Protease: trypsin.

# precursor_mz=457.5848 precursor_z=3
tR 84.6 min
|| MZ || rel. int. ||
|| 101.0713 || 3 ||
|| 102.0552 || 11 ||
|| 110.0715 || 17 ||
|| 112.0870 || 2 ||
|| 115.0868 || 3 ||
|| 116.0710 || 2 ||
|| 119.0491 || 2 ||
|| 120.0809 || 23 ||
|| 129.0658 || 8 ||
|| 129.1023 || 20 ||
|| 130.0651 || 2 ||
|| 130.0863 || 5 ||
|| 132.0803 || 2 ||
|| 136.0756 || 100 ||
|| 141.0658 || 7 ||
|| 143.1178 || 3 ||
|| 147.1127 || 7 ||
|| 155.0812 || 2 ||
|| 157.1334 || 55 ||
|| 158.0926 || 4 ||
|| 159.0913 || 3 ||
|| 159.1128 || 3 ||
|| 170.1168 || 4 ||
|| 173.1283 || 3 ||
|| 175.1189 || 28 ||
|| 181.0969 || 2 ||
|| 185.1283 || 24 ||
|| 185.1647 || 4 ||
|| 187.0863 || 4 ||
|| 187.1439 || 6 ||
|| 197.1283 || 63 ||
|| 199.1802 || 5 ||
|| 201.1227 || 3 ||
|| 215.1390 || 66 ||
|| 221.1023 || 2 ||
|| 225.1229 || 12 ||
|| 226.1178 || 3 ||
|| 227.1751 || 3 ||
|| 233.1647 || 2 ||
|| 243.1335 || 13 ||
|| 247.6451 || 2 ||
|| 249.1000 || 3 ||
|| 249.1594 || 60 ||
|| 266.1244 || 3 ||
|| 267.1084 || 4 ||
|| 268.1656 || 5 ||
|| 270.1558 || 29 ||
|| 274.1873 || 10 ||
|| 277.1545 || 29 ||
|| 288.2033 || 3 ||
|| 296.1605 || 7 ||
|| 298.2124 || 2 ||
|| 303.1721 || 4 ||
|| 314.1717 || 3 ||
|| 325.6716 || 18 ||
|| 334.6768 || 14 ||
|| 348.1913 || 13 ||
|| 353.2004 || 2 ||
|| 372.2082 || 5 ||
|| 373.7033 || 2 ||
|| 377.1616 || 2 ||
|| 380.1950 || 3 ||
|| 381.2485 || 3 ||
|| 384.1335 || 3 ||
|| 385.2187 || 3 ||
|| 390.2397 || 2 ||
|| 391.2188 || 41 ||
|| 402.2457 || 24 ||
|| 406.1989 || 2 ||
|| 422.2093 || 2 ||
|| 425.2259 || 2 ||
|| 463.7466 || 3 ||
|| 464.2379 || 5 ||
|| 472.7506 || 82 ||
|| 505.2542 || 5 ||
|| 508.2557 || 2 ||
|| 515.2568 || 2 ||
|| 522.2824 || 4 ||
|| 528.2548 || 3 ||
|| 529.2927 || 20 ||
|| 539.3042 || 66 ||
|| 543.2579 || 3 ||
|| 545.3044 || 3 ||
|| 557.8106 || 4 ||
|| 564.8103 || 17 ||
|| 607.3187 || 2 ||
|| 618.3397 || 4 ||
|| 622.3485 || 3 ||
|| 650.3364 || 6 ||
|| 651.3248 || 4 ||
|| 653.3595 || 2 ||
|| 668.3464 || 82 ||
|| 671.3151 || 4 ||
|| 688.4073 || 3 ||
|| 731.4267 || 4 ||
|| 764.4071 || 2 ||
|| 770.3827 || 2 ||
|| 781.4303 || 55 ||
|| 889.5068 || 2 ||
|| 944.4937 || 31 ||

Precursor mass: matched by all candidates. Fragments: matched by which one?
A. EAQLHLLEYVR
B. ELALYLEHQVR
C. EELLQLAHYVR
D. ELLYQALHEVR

Answer: B, ELALYLEHQVR. The counts of b and y ions that match are 2 for A, 15 for B, 2 for C and 4 for D.

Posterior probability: 99%
Labelled peaks: 101.0713 -> Q immonium | 102.0552 -> a1 | 110.0715 -> H immonium | 112.0870 -> R-NH3 immonium | 136.0756 -> Y immonium | 157.1334 -> LA-CO internal | 158.0926 -> y1-NH3 | 175.1189 -> y1 | 185.1283 -> LA internal | 215.1390 -> a2 | 225.1229 -> b2-H2O | 243.1335 -> b2 | 249.1000 -> EH-H2O internal | 249.1594 -> LY-CO internal | 266.1244 -> HQ internal | 267.1084 -> EH internal | 270.1558 -> y4^2 | 274.1873 -> y2 | 277.1545 -> LY internal | 296.1605 -> b3-H2O | 298.2124 -> LAL internal | 314.1717 -> b3 | 325.6716 -> y5-H2O^2 | 334.6768 -> y5^2 | 348.1913 -> ALY internal | 353.2004 -> y8^3 | 380.1950 -> LEH internal | 385.2187 -> y3-NH3 | 390.2397 -> LYL internal | 391.2188 -> y6^2 | 402.2457 -> y3 | 406.1989 -> YLE internal | 463.7466 -> y7-H2O^2 | 464.2379 -> y7-NH3^2 | 472.7506 -> y7^2 | 522.2824 -> y4-NH3 | 529.2927 -> y8^2 | 539.3042 -> y4 | 543.2579 -> YLEH internal | 564.8103 -> y9^2 | 650.3364 -> y5-H2O | 651.3248 -> y5-NH3 | 668.3464 -> y5 | 764.4071 -> y6-NH3 | 781.4303 -> y6 | 944.4937 -> y7